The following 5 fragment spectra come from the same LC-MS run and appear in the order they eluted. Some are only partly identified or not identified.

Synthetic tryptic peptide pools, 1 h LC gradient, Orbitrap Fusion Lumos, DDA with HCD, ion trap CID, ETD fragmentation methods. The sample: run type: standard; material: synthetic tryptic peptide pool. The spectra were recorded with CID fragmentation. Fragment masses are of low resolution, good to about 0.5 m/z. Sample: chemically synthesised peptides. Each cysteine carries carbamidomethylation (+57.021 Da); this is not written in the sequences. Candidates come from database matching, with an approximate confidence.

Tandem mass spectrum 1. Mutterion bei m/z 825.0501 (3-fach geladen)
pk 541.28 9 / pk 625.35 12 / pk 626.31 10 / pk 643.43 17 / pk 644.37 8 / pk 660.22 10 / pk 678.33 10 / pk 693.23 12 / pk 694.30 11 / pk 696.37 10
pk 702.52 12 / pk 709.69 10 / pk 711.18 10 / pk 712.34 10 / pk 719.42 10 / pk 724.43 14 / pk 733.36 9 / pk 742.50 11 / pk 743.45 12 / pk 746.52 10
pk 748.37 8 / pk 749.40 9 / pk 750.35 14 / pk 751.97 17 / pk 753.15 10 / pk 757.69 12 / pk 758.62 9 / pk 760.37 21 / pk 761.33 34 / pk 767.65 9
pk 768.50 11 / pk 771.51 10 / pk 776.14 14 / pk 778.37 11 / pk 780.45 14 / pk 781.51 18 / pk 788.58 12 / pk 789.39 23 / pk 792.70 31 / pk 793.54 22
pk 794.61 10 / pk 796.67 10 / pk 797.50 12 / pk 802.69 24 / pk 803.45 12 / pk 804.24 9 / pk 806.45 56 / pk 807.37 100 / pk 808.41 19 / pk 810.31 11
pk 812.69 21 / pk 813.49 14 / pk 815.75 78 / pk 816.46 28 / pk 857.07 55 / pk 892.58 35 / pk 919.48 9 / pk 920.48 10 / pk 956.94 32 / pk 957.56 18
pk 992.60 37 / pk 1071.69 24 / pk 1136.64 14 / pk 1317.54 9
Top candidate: MAEGTAEAPLENGGGGDSGAGALERGV, 0.90
Theoretical neutral mass: 2472.1187 Da
Share of listed intensity explained: 21%
Residues the ladder does not order: M1-E3, G4-T5, P9-L10, E11-G15, G16-V27
Peak assignments:
y17++ 751.97
y19++ 857.07
y20++ 892.58
y21++ 956.94
y22++ 992.60
y24++ 1071.69
b8 761.33
b15++ 693.23

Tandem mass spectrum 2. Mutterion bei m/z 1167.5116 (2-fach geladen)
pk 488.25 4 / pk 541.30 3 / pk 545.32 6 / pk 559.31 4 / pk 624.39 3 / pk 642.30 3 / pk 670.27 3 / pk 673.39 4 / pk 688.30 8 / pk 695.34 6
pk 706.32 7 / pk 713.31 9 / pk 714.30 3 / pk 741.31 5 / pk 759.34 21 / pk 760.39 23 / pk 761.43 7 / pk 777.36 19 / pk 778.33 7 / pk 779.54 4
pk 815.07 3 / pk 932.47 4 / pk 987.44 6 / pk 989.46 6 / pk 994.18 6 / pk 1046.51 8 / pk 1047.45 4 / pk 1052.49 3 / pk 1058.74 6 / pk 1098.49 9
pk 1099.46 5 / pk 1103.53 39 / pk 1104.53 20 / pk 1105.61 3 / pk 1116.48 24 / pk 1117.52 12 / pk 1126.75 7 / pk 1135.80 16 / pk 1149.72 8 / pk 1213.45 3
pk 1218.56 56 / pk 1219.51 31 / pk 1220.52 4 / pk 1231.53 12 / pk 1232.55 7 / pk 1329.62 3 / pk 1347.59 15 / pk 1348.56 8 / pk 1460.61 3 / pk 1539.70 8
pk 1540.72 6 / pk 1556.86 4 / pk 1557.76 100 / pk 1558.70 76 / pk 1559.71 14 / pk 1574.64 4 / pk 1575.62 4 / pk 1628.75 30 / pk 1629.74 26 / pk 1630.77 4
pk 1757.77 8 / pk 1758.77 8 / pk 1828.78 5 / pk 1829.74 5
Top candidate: M[Oxidation]AEGTAEAPLEN[Deamidated]GGGGDSGAGALER, 0.99
Theoretical neutral mass: 2333.0077 Da
Share of listed intensity explained: 84%
Residues the ladder does not order: M1-A2, G4-A6, G16-D17, G19-A20, G21-R25
Peak assignments:
y5 545.32
y7 673.39
y8 760.39
y10 932.47
y11 989.46
y12 1046.51
y13 1103.53
y14 1218.56
y15 1347.59
y16 1460.61
y17 1557.76
y18 1628.75
y18++ 815.07
y19 1757.77
y22++ 994.18
y23++ 1058.74
b7 706.32
b8 777.36
b10 987.44
b11 1116.48
b12 1231.53
b17 1574.64
y15-H2O 1329.62
y17-H2O 1539.70
b6-H2O 559.31
b7-H2O 688.30
b8-H2O 759.34
b11-H2O 1098.49
b12-H2O 1213.45
y8 13C 761.43
b8 13C 778.33
y12 13C 1047.45
y13 13C 1104.53
b11 13C 1117.52
y14 13C 1219.51
b12 13C 1232.55
y15 13C 1348.56
y17 13C 1558.70
b17 13C 1575.62
y18 13C 1629.74
y19 13C 1758.77

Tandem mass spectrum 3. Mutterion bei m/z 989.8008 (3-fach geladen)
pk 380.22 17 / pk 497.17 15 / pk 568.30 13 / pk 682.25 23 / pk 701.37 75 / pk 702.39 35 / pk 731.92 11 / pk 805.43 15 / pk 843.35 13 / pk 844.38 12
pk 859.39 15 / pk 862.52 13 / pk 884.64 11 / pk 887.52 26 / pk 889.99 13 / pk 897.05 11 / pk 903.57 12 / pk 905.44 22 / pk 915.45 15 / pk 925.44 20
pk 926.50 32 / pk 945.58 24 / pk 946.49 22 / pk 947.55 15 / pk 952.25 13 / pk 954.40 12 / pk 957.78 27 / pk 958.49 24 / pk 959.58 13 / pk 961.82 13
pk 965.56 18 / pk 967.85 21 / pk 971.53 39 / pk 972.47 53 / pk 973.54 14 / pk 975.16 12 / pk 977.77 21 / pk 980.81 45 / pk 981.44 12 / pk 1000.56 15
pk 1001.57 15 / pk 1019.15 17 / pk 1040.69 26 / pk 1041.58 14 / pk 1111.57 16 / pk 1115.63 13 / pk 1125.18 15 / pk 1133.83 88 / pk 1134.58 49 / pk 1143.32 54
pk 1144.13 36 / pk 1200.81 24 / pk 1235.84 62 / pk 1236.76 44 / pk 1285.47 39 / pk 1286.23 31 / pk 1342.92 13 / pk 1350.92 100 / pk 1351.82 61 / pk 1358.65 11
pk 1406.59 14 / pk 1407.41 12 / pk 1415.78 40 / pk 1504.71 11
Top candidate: HEMVANPSVLCSHFNQ[Deamidated]DLWPEQSIK, 0.40 / HEMVANPSVLCSHFNQDLWPEQSIK via the M+1 peak, 0.35 / HEMVANPSVLCSHFN[Deamidated]QDLWPEQSIK, 0.25
Peak assignments for the first candidate:
y6 701.37
y7 887.52
y8 1000.56
y9 1115.63
y11 1358.65
y15++ 945.58
y19++ 1143.32
y20++ 1200.81
y21++ 1235.84
y22++ 1285.47
y23++ 1350.92
y24++ 1415.78
b4 497.17
b5 568.30
b6 682.25
b9 965.56
b13++ 731.92
b14++ 805.43
b15++ 862.52
b19++ 1133.83
b23+++ 903.57
b3-H2O 380.22
b19-H2O++ 1125.18
y6 13C 702.39

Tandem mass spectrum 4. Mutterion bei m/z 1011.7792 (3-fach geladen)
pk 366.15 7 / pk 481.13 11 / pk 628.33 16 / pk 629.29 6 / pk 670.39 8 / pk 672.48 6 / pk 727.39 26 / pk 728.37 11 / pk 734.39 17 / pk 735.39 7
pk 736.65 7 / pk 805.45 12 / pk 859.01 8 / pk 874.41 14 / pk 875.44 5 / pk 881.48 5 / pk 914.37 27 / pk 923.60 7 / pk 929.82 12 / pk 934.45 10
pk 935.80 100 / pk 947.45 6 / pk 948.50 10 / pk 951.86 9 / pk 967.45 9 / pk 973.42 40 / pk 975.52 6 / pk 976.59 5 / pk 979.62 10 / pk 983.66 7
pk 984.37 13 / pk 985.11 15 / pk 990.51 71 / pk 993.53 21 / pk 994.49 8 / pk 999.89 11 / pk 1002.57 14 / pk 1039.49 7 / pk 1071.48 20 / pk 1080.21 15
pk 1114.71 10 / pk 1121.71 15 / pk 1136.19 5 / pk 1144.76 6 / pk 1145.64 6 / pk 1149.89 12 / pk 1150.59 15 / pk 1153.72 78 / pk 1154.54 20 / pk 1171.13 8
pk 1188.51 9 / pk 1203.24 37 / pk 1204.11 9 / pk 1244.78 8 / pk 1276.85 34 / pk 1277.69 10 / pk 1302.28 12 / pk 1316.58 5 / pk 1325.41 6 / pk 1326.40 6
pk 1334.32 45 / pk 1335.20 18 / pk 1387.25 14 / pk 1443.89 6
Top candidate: DIHDFVFQWQEDETN[Deamidated]GHEAPM[Oxidation]TEIK, 0.60 / DIHDFVFQWQ[Deamidated]EDETNGHEAPM[Oxidation]TEIK, 0.25 / DIHDFVFQWQEDETNGHEAPM[Oxidation]TEIK via the M+1 peak, 0.15
Peak assignments for the first candidate:
y6 734.39
y7 805.45
y8 934.45
y9 1071.48
y16++ 923.60
y19++ 1153.72
y20++ 1203.24
y21++ 1276.85
y22++ 1334.32
y23+++ 935.80
b3 366.15
b4 481.13
b5 628.33
b6 727.39
b7 874.41
b8 1002.57
b9 1188.51
b10 1316.58
b19++ 1150.59
y16-H2O++ 914.37
b5 13C 629.29
b6 13C 728.37
y6 13C 735.39
b7 13C 875.44

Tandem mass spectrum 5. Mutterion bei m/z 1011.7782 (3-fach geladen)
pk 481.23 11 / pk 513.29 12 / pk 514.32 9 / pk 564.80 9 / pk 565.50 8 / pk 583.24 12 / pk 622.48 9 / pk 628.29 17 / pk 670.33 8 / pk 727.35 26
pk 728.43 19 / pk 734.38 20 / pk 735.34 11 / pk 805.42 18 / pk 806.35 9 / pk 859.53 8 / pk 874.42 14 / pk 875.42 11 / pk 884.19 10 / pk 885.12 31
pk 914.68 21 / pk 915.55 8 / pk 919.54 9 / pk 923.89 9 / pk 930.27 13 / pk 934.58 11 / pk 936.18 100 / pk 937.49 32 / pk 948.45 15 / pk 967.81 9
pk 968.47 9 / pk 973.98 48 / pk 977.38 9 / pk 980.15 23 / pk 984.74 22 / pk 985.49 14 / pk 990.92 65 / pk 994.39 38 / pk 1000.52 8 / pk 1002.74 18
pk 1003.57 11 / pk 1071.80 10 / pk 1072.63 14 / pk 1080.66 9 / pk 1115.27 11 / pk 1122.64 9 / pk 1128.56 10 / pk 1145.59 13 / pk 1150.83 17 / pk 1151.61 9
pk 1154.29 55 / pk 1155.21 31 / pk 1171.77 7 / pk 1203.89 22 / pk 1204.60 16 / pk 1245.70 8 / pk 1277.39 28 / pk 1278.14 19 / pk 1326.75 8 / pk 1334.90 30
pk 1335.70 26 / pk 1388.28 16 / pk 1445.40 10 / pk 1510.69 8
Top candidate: DIHDFVFQWQEDETN[Deamidated]GHEAPM[Oxidation]TEIK, 0.95
Theoretical neutral mass: 3032.3134 Da
Share of listed intensity explained: 41%
Residues the ladder does not order: D1-I2, Q8-W9, E11-T14, G16-H17, P20-K25
Peak assignments:
y6 734.38
y7 805.42
y8 934.58
y10 1128.56
y10++ 564.80
y11++ 622.48
y15++ 859.53
y16++ 923.89
y18++ 1080.66
y19++ 1154.29
y20++ 1203.89
y21++ 1277.39
y22++ 1334.90
y23+++ 936.18
b4 481.23
b5 628.29
b6 727.35
b7 874.42
b18++ 1115.27
b19++ 1150.83
b8-NH3 985.49
y6 13C 735.34
y7 13C 806.35